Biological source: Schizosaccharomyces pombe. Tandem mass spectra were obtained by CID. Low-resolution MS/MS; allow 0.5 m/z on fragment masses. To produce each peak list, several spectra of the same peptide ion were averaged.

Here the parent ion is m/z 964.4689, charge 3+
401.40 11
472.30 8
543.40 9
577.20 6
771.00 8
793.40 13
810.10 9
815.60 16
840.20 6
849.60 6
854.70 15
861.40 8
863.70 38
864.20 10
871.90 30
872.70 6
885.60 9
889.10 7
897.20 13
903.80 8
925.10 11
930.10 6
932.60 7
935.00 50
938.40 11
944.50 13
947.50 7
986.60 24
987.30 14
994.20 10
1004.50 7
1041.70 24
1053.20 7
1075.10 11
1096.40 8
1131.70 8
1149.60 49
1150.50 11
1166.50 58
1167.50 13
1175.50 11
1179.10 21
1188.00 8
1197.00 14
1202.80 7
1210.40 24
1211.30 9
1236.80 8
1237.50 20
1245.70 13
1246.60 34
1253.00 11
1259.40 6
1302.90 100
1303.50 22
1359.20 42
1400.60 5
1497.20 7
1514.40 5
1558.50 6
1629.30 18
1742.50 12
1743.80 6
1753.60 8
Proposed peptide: AIWEFYNEISM[Oxidation]NDIYTNDIAAILR 99%
From protein: DNA-directed RNA polymerase I subunit rpa1 (rpa1, P15398) | Residues: 1551-1574 | Protein's organism: Schizosaccharomyces pombe
Peak identities:
* 1302.90 = b22++
* 1166.50 = b9
* 1149.60 = y10
* 1359.20 = b23++
* 863.70 = y15++
* 871.90 = b14++
* 1210.40 = b20++
* 1041.70 = y18++
* 986.60 = y9
* 815.60 = b13++
* 1197.00 = y20++
* 944.50 = b15-H2O++
* 1167.50 = b9 M+1
* 1742.50 = b14
* 1175.50 = b19++
* 1150.50 = y10 M+1
* 401.40 = y3
* 885.60 = y8
* 810.10 = b6
* 543.40 = y5
* 472.30 = y4
* 1131.70 = y10-H2O
* 1400.60 = b11